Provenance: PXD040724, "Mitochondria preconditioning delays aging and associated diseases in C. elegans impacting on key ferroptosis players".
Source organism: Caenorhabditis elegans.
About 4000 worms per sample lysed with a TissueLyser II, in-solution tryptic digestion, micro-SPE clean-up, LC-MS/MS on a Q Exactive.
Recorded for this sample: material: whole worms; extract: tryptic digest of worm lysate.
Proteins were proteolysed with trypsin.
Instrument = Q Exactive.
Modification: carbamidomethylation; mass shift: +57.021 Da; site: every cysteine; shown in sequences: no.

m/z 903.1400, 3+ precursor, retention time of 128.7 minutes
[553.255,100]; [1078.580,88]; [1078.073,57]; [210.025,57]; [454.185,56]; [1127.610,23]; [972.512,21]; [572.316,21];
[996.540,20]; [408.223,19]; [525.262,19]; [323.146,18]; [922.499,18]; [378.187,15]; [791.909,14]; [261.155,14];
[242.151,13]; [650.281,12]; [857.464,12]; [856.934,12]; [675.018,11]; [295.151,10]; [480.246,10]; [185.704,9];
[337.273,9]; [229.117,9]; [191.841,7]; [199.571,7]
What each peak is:
* 261.155 = y(2)+
* 408.223 = y(3)+
* 996.540 = y(8)+
* 857.464 = y(15)++
* 1078.073 = y(19)++
* 1127.610 = y(20)++
* 323.146 = b(4)+
* 454.185 = b(5)+
* 553.255 = b(6)+
* 295.151 = a(4)+
* 525.262 = a(6)+
* 242.151 = int IQ
* 1078.580 = y(19)++ isotope
Assignment: GAGHMVPTDKPAVAEHIIQSFLFNK (90%)
Chemical formula: C123H191N33O34S
Calculated mass: 2706.3952 Da
Bond coverage: 7 of 24
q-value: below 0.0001
Protein: Serine carboxypeptidase ctsa-1.2 (ctsa-1.2, P52715)
Neutral mass: 2706.398 Da
Residues whose order the peaks leave open: G1-H4, P7-K10, P11-I17, I18-L22, N24-K25